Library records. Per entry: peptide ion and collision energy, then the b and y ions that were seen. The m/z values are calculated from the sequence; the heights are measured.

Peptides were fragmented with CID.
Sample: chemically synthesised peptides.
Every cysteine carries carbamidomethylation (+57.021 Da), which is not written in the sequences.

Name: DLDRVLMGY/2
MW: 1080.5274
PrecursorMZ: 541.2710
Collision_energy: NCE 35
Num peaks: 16
182.081 16 y1
229.118 4 b2
239.103 57 y2
344.145 2 b3
370.143 58 y3
422.223 3 b7^2
450.734 10 b8^2
483.227 12 y4
500.246 4 b4
582.296 3 y5
599.315 14 b5
712.399 73 b6
738.397 3 y6
843.439 100 b7
853.424 14 y7
900.461 27 b8

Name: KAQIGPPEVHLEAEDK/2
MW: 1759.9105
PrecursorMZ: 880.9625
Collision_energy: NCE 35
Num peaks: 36
262.140 2 y2
328.198 2 b3
391.182 3 y3
441.282 12 b4
462.219 14 y4
498.303 18 b5
529.293 3 b10^2
585.835 4 b11^2
591.262 9 y5
595.356 1 b6
632.314 8 y11^2
650.356 8 b12^2
660.825 5 y12^2
685.875 15 b13^2
704.346 15 y6
717.367 7 y13^2
750.396 27 b14^2
781.396 5 y14^2
807.910 100 b15^2
816.915 58 y15^2
821.452 14 b8
841.405 18 y7
920.520 12 b9
940.473 11 y8
1057.579 14 b10
1069.516 2 y9
1166.569 12 y10
1170.663 18 b11
1263.622 75 y11
1299.706 24 b12
1320.643 75 y12
1370.743 7 b13
1433.727 20 y13
1499.785 9 b14
1614.812 2 b15
1632.823 2 y15

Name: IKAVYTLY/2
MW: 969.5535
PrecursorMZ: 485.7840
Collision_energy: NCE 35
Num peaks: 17
182.081 43 y1
206.650 3 b4^2
242.186 7 b2
295.165 17 y2
313.223 2 b3
338.705 4 b6^2
395.247 32 b7^2
396.213 22 y3
412.292 100 b4
429.242 16 y7^2
559.276 99 y4
575.355 23 b5
658.345 2 y5
676.403 14 b6
729.382 12 y6
789.487 75 b7
857.477 3 y7

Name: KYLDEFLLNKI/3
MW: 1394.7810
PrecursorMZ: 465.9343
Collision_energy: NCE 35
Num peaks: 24
132.102 1 y1
244.166 13 y4^2
260.197 2 y2
292.166 1 b2
300.708 22 y5^2
325.163 2 b5^2
374.240 45 y3
398.697 17 b6^2
405.250 2 b3
438.763 2 y7^2
455.239 87 b7^2
487.324 100 y4
511.781 32 b8^2
520.277 3 b4
568.803 2 b9^2
600.408 25 y5
632.850 93 b10^2
634.350 5 y10^2
649.319 20 b5
747.476 2 y6
796.388 39 b6
909.472 11 b7
1022.556 2 b8
1136.599 2 b9

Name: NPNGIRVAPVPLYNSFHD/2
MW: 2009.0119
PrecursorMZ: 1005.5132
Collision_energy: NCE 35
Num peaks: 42
326.146 2 b3
383.167 3 b4
418.172 2 y3
460.259 2 b9^2
496.251 3 b5
505.204 8 y4
509.793 4 b10^2
558.320 2 b11^2
614.862 3 b12^2
619.247 9 y5
630.306 5 y11^2
652.353 8 b6
696.393 8 b13^2
751.421 12 b7
753.415 7 b14^2
757.891 6 y13^2
782.310 18 y6
796.931 8 b15^2
814.433 5 y14^2
822.458 31 b8
842.944 33 y15^2
870.465 29 b16^2
895.394 13 y7
899.965 21 y16^2
919.511 6 b9
938.995 100 b17^2
948.492 53 y17^2
992.447 55 y8
1018.579 49 b10
1091.516 5 y9
1115.632 7 b11
1188.568 20 y10
1228.716 21 b12
1259.605 15 y11
1358.674 4 y12
1391.779 17 b13
1505.822 9 b14
1514.775 1 y13
1592.854 7 b15
1627.859 4 y14
1684.881 6 y15
1739.923 23 b16

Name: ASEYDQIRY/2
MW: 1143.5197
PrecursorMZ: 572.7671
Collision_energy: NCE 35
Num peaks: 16
182.081 12 y1
288.119 13 b3
338.182 100 y2
429.211 3 y6^2
451.266 66 y3
482.230 74 b8^2
493.733 39 y7^2
537.249 21 y8^2
566.209 5 b5
579.325 23 y4
694.268 72 b6
807.352 40 b7
857.415 73 y6
963.453 40 b8
986.458 24 y7
1073.490 2 y8

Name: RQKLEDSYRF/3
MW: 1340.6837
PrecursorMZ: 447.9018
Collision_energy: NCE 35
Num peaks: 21
166.086 19 y1
243.129 10 y3^2
263.677 35 b4^2
285.167 19 b2
286.645 6 y4^2
322.187 16 y2
328.198 29 b5^2
385.711 61 b6^2
413.262 74 b3
429.227 19 b7^2
465.222 6 y7^2
485.251 32 y3
510.759 6 b8^2
526.346 23 b4
529.269 6 y8^2
572.283 100 y4
588.810 10 b9^2
655.389 6 b5
687.310 100 y5
816.352 39 y6
929.436 3 y7